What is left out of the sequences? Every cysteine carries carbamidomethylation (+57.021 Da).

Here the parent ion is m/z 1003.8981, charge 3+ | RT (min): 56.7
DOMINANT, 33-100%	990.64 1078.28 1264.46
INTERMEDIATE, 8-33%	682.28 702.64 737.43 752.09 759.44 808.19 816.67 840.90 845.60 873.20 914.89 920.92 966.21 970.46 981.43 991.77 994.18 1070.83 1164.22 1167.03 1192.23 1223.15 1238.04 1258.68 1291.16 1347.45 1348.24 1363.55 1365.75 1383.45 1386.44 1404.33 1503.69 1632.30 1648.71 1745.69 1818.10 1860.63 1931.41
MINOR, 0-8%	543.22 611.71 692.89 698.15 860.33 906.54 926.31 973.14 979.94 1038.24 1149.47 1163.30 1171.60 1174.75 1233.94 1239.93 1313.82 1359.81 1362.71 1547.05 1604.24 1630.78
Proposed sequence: IVAPVGTVAVIGDVLVEIDAPGQNGPAAAAPK
Probability: 90%
Also possible: none in contention
PTMs: none | Molecular formula: C135H225N35O42 | Mass error: +5.9 ppm | Matched intensity: 42% | Species: Trichococcus patagoniensis | Measured neutral mass: 3008.672 Da
Peak labels: 682.28 is y_8, 737.43 is b_8, 752.09 is b_16 2+, 808.19 is b_9, 816.67 is b_17 2+, 860.33 is y_18 2+, 873.20 is b_18 2+, 966.21 is b_20 2+, 981.43 is y_11, 1078.28 is y_12, 1149.47 is y_13, 1264.46 is y_14, 1363.55 is y_29 2+, 1383.45 is b_30 2+, 1503.69 is b_16, 1745.69 is b_18, 1860.63 is b_19

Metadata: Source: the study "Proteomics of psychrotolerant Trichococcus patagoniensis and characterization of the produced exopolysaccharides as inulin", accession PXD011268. Material from Trichococcus patagoniensis was analysed. Protease: trypsin. Spectra were acquired by CID fragmentation; the instrument was LTQ Orbitrap. Fragment masses are of low resolution, good to about 0.5 m/z.